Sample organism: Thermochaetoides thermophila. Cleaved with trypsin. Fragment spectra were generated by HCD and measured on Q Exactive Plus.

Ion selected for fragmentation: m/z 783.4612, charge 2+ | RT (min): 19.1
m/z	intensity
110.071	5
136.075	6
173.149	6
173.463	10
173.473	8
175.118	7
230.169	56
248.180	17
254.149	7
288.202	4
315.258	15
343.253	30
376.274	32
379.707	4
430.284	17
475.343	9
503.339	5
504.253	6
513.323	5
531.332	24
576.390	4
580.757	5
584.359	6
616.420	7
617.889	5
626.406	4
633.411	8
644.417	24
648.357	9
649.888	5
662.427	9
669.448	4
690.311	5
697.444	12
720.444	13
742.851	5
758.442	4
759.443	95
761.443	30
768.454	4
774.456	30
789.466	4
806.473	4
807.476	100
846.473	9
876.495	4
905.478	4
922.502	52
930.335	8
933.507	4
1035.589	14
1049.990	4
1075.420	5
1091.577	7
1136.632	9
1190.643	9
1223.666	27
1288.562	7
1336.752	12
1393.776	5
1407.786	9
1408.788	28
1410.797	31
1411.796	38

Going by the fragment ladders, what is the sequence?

The precursor ion at m/z 783.4612 carries charge 2+, so its neutral mass is 1564.908 Da.

The y ladder begins at 19.018 (water plus a proton) and is read from the C-terminus:
y1 376.274: +357.256 = K(+229.16)
y2 475.343: +99.069 = V
y3 576.390: +101.047 = T
y4 633.411: +57.021 = G
y5 720.444: +87.033 = S
y6 807.476: +87.032 = S
y7 922.502: +115.026 = possibly D
y8 1035.589: +113.087 = L/I
y9 1136.632: +101.043 = T
y10 1223.666: +87.034 = S
Gap between the last y ion and the whole peptide (MH+): 342.25 = L/I with the terminal +229.16

b ladder, read from the N-terminal end, beginning with a proton (1.007):
b1 343.253: +342.246 = L/I with the terminal +229.16
b2 430.284: +87.031 = S
b3 531.332: +101.048 = T
b4 644.417: +113.085 = L/I
b5 759.443: +115.026 = possibly D
b6 846.473: +87.030 = S
b7 933.507: +87.034 = S
b9 1091.577: +158.070 = a gap consistent with A + S, or G + T
b10 1190.643: +99.066 = V
Step from the last b ion to MH+ less water: 357.26 = K(+229.16)

Putting the steps together: [+229.1629]-LSTL{115.026}SSGTVK[+229.1629]. This is not a full sequence. Leu and Ile weigh the same, so both are written L.

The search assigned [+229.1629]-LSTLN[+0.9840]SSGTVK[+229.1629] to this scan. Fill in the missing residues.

115.026 = N[+0.9840] (calculated 115.027)
The peptide's calculated mass is 1564.908 Da.

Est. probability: 0.99
Ion assignments:
| m/z | ion |
|---|---|
| 807.476 | y6 |
| 759.443 | b5 |
| 230.169 | intact tag |
| 922.502 | y7 |
| 376.274 | y1 |
| 343.253 | b1 |
| 774.456 | precursor-H2O++ |
| 1223.666 | y10 |
| 644.417 | b4 |
| 531.332 | b3 |
| 430.284 | b2 |
| 315.258 | a1 |
| 1035.589 | y8 |
| 720.444 | y5 |
| 475.343 | y2 |
| 1136.632 | y9 |
| 846.473 | b6 |
| 1190.643 | b10 |
| 633.411 | y4 |
| 1091.577 | b9 |
| 616.420 | a4 |
| 513.323 | b3-H2O |
| 503.339 | a3 |
| 905.478 | y7-NH3 |
| 933.507 | b7 |
| 626.406 | b4-H2O |
| 576.390 | y3 |
| 789.466 | y6-H2O |